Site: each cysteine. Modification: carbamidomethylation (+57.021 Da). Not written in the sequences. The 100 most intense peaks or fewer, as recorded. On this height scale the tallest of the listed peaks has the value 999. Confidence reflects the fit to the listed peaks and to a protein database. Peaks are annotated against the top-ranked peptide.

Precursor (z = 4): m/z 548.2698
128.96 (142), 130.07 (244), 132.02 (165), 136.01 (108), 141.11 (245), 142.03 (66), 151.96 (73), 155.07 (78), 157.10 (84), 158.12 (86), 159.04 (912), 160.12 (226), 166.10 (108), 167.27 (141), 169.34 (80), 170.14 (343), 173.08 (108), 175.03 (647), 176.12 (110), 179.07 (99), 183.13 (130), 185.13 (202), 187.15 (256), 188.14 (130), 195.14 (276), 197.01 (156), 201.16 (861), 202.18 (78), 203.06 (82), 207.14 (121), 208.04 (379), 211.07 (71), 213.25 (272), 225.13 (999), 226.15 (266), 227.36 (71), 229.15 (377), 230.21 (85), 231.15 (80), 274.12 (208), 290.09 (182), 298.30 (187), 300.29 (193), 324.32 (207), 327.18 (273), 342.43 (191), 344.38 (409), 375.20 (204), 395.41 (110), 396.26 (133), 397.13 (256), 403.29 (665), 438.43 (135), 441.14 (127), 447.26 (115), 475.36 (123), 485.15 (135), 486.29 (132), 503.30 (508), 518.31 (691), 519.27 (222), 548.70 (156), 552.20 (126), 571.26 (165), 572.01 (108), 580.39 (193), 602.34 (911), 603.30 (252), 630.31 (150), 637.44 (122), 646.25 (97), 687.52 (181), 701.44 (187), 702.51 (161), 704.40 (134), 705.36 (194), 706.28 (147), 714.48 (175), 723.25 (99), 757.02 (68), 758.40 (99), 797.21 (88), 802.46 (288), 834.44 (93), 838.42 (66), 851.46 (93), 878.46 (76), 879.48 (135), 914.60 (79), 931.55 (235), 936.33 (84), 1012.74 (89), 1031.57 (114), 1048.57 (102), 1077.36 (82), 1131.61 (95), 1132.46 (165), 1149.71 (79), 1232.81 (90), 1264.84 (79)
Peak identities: y1 at 175.03 | y2 at 290.09 | y3 at 403.29 | y4 at 518.31 | y5 at 704.40 | y8 at 1031.57 | b2 at 225.13 | b8 at 878.46 | b11²⁺ at 580.39 | b13²⁺ at 687.52 | y1-H2O at 157.10 | y1-NH3 at 158.12 | b2-H2O at 207.14 | Imm-W at 159.04 | y4 iso1 at 519.27
What it could be:
- SHPDLDVNSHGLTLWDLDR (high, 99%)
PTMs: none
Calculated mass: 2189.0501 Da
Error: -0.0 ppm
Matched intensity: 26%
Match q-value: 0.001
Protein match: Multifunctional 2-oxoglutarate metabolism enzyme (kgd, A0R2B1)
Protein positions: 399-417
Species: Mycolicibacterium smegmatis
Precursor neutral mass: 2189.050 Da

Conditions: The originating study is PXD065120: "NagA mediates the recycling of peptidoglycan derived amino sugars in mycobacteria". Organism(s): Mycolicibacterium smegmatis. The sample: material: whole cells; medium: Middlebrook 7H9; time: mid-exponential phase (OD600 0.8); genotype: wild type. Proteins were cut into peptides with trypsin. The peptides were measured on Orbitrap Fusion. The fragment scans are low resolution (about ±0.5 m/z).